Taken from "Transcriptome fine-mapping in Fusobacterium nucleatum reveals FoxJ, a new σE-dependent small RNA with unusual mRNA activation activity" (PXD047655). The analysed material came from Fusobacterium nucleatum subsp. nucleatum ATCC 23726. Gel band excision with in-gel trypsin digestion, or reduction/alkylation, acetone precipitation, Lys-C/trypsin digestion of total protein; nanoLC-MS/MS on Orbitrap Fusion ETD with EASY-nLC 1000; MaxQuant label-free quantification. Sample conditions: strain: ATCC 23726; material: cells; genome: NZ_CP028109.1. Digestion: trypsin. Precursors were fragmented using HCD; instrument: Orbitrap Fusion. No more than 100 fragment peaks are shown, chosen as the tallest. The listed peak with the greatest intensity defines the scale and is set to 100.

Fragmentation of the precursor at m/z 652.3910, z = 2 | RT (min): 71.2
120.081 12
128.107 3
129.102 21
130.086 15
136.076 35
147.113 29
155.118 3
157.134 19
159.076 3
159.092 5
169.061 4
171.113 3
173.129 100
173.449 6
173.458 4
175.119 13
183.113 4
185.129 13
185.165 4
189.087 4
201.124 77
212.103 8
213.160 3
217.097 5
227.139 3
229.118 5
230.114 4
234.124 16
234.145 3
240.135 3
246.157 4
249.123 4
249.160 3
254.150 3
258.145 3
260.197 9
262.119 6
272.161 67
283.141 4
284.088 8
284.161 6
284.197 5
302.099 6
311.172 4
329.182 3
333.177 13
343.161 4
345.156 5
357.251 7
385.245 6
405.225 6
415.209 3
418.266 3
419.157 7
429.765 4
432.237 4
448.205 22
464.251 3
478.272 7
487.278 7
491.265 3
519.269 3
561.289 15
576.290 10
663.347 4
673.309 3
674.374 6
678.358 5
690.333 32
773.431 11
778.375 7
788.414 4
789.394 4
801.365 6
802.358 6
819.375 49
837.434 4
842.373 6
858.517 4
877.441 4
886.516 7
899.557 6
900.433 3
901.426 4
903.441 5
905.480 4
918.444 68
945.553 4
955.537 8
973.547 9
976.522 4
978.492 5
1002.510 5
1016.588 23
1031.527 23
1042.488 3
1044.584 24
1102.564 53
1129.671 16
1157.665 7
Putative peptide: FTRPITGLSALK [90%]
Mods: none | Bond coverage: 7 of 11 | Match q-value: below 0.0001 | Species: Fusobacterium nucleatum | Precursor neutral mass: 1302.767 Da
Peak identities: 147.113 y1 | 1044.584 b10 | 1016.588 a10 | 129.102 y1-H2O | 1129.671 a11 | 130.086 y1-NH3 | 120.081 F immonium | 773.431 b7 | 260.197 y2 | 973.547 b9 | 955.537 b9-H2O | 886.516 b8 | 487.278 b9^2 | 478.272 b9-H2O^2 | 1157.665 b11 | 899.557 y9 | 405.225 b3 | 945.553 a9 | 858.517 a8 | 249.123 b2 | 418.266 y4
Likely interfering peptide: TVAIVENGSWAR (2+), giving 175.119 y1 | 201.124 b2 | 246.157 y2 | 272.161 b3 | 385.245 b4 | 432.237 y3 | 519.269 y4 | 576.290 y5 | 690.333 y6 | 819.375 y7 | 918.444 y8 | 1031.527 y9 | 1102.564 y10